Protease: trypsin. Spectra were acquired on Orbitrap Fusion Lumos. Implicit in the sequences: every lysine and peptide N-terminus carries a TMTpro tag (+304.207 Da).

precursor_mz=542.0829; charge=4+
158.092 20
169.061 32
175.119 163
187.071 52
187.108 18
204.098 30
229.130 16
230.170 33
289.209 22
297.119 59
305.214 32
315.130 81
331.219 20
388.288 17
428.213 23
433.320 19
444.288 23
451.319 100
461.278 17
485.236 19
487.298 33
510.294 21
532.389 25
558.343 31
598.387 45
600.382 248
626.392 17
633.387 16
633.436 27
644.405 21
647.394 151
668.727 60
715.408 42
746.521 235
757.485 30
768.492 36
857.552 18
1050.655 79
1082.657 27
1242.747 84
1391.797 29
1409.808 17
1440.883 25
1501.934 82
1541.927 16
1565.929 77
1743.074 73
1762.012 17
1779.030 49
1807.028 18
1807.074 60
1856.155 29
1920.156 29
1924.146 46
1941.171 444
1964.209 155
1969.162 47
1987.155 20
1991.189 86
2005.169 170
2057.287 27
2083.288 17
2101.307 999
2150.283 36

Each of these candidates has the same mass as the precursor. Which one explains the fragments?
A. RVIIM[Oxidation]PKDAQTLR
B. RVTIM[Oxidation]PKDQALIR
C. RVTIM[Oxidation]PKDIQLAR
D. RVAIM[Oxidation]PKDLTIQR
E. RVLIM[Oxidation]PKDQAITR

The answer is RVTIM[Oxidation]PKDIQLAR, option C. For the b and y ions, the match counts are 2 for A, 8 for B, 11 for C, 2 for D and 2 for E.

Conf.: 99%
Fragment matches:
158.092	y1-17
175.119	y1
229.130	y2-17
305.214	whole tag
331.219	b3^2
433.320	a1
461.278	b5^2
487.298	y4
532.389	a2
600.382	y5
633.436	a3
644.405	b3-17
715.408	y6
757.485	b4-17
857.552	b5-64
1391.797	y9
1440.883	y10-64
1501.934	b8-64
1541.927	y11-64
1565.929	b8
1743.074	b10-64
1807.074	b10
1856.155	b11-64
1920.156	b11
1991.189	b12